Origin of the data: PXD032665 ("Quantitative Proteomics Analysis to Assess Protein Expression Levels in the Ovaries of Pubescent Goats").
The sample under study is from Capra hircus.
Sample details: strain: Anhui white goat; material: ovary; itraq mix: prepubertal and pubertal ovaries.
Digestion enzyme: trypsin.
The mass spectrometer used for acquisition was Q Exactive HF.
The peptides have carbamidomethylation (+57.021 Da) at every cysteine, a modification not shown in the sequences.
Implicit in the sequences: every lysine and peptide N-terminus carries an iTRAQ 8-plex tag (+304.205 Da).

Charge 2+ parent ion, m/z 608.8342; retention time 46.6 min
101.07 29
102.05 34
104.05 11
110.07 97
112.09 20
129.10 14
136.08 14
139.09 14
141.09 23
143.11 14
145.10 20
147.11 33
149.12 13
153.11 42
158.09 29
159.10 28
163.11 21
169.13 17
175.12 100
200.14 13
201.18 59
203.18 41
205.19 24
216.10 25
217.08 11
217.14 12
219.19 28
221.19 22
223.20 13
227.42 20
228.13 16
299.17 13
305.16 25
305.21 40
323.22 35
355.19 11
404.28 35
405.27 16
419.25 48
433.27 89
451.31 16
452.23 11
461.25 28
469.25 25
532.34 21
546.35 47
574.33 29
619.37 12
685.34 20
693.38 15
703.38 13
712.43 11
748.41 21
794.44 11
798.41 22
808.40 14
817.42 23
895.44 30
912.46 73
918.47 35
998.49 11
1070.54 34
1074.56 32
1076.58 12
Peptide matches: {"NLSEFFR": 0.95}
Formula: C49[13C]7H85N14[15N]O15; Theoretical neutral mass: 1215.6555 Da; Share of listed intensity explained: 24%; Cleavages seen: 5 of 6; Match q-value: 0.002; Source protein: Phosphatidylserine decarboxylase proenzyme, mitochondrial (PISD, A0A452FFM3); Location: 186-192; Precursor neutral mass: 1215.654 Da; Order taken from the database: none
Interpreted peaks: 175.12 y1 | 469.25 y3 | 798.41 y6 | 419.25 b1 | 532.34 b2 | 619.37 b3 | 748.41 b4 | 158.09 y1-NH3 | 305.16 y2-NH3 | 452.23 y3-NH3 | 102.05 imm. E | 112.09 imm. R-NH3 | 305.21 tag ion